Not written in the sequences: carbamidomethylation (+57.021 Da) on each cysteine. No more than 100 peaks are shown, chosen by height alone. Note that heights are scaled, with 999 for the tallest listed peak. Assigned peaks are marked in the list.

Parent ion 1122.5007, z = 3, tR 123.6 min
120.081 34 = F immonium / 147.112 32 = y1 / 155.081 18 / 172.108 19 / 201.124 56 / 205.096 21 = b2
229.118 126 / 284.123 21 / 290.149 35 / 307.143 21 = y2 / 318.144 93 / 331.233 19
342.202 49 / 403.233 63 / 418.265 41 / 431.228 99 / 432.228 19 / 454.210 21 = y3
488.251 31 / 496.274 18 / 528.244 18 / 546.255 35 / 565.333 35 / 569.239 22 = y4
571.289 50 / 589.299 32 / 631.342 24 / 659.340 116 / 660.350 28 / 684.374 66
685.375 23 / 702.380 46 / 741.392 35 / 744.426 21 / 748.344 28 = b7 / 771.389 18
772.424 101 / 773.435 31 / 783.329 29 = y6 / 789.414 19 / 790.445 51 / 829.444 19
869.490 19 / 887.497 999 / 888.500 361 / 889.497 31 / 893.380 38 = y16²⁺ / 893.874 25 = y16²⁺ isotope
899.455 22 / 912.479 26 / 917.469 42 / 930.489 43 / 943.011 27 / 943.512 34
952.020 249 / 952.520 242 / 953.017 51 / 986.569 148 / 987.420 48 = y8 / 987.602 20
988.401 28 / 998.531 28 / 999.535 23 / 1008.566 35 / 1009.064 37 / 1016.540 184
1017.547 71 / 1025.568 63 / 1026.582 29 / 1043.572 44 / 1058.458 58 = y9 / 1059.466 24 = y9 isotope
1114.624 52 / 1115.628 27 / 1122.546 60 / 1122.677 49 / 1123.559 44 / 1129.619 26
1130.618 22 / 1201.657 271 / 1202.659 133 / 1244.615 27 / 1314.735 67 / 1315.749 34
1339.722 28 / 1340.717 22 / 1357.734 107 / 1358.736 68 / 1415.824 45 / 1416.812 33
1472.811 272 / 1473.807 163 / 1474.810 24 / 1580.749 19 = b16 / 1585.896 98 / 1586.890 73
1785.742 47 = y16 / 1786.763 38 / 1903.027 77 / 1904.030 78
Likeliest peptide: GFVQCGVNTGLTGFAAPDASGNWAGFDVDFCK, 0.90
Molecular formula: C149H213N39O47S2
Monoisotopic mass: 3364.4917 Da
Error: -3.4 ppm
Backbone bonds with an ion: 10 of 31
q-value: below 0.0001
Stretches of unproven order: G1-F2, V3-V7, N8-A16, P17-W23, G25-F26, D27-V28
Looks chimeric with: DILPGYIGTISQVPPQFSAIK (2+), giving b2 229.118, y3 331.233, b3 342.202, y4 418.265, b5 496.274, y5 565.333, b6 659.340, b7 772.424, y7 790.445, b8 829.444, y8 887.497, b9 930.489, y9 986.569, b10 1043.572, y10 1114.624, y11 1201.657, y12 1314.735, b13 1357.734, y14 1472.811, y15 1585.896, y18 1903.027

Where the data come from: The enzyme used for digestion was trypsin. How were the spectra acquired? On Orbitrap Exploris 480, using HCD.